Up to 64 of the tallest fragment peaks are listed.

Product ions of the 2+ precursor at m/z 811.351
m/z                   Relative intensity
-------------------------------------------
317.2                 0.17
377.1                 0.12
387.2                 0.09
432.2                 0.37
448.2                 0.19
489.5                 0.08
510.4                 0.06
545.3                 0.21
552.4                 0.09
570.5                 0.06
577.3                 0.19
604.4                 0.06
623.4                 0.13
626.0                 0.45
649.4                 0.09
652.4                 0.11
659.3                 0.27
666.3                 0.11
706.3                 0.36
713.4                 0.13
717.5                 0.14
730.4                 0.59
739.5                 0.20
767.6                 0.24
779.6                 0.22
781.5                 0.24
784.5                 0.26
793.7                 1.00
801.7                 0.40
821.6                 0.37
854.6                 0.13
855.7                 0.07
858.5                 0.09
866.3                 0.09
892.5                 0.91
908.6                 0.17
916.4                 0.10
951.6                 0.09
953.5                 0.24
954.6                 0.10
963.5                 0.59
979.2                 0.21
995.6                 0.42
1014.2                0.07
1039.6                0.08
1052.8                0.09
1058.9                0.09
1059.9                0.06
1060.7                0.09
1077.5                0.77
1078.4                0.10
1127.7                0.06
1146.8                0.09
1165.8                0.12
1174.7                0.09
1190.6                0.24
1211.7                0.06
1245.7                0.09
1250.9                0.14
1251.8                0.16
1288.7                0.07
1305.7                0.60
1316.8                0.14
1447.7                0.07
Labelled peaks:
377.1 → y3
448.2 → y4
577.3 → y5
706.3 → y6
821.6 → y7
892.5 → y8
963.5 → y9
1077.5 → y10
1190.6 → y11
1305.7 → y12
717.5 → y13(2+)
317.2 → b2
432.2 → b3
545.3 → b4
659.3 → b5
730.4 → b6
916.4 → b8
1174.7 → b10
1245.7 → b11
1447.7 → b13
713.4 → b6-NH3
784.5 → b7-NH3
1078.4 → y10+i
Candidate peptides:
1. (cam)-MQDLNAADEEAAMR | good, 90%
PTMs: carbamidomethylation on the N-terminus
Elemental formula: C63H104N20O26S2
Theoretical neutral mass: 1620.6872 Da
Share of listed intensity explained: 51%
Protein's organism: Staphylococcus aureus
Neutral mass: 1620.687 Da

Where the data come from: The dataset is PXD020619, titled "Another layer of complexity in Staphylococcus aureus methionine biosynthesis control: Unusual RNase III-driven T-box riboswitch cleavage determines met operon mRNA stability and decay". The sample was sourced from Staphylococcus aureus subsp. aureus str. Newman. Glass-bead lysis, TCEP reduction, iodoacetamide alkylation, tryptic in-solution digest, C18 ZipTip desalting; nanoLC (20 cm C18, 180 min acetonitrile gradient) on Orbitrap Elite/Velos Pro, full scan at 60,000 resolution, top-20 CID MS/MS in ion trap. Digest: trypsin. The fragment scans are low resolution (about ±0.5 m/z).